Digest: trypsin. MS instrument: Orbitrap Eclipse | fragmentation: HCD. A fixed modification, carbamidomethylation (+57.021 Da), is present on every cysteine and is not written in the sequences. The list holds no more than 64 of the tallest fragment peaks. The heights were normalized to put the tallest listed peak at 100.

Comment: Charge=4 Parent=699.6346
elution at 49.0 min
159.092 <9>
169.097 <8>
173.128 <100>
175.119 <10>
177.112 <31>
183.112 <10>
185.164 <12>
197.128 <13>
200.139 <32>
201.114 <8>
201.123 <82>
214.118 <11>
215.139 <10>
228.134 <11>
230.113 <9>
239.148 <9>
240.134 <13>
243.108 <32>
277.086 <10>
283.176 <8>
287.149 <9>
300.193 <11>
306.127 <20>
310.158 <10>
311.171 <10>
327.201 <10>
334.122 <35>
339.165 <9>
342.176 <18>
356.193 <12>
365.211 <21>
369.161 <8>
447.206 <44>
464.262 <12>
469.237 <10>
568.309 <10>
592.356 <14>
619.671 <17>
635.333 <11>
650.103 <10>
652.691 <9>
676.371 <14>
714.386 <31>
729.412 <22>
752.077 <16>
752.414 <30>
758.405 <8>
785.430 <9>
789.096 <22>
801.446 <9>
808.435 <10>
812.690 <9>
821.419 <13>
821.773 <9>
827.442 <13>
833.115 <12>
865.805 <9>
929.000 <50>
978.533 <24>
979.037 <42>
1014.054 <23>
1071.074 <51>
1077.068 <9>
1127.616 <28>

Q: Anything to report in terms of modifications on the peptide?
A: No reportable modification.

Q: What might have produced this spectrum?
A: TVVNQLNAVSTEERAIELVHKAAFR (very high, 99%)

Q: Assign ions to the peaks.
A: {"a2": 173.128, "y1": 175.119, "b2-H2O": 183.112, "int(KA)": 200.139, "b2": 201.123, "int(VN)": 214.118, "int(LN)": 228.134, "int(NQ)": 243.108, "b3": 300.193, "int(VNQ)": 342.176, "int(NQL)": 356.193, "y6++": 365.211, "y4": 464.262, "y5": 592.356, "y16+++": 619.671, "y17+++": 652.691, "y18+++": 676.371, "y19+++": 714.386, "y6": 729.412, "y20+++": 752.077, "y20+++ 13C": 752.414, "y23+++": 865.805, "y16++": 929.000, "y17++": 978.533, "y17++ 13C": 979.037, "y18++": 1014.054, "y19++": 1071.074}

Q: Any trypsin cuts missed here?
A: Count: 2. Location: after R14 and K21.

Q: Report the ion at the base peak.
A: That's a2 at m/z 173.128, in other words the first 2 residues (TV), charge 1+, minus CO.

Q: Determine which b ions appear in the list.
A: b2 and b3.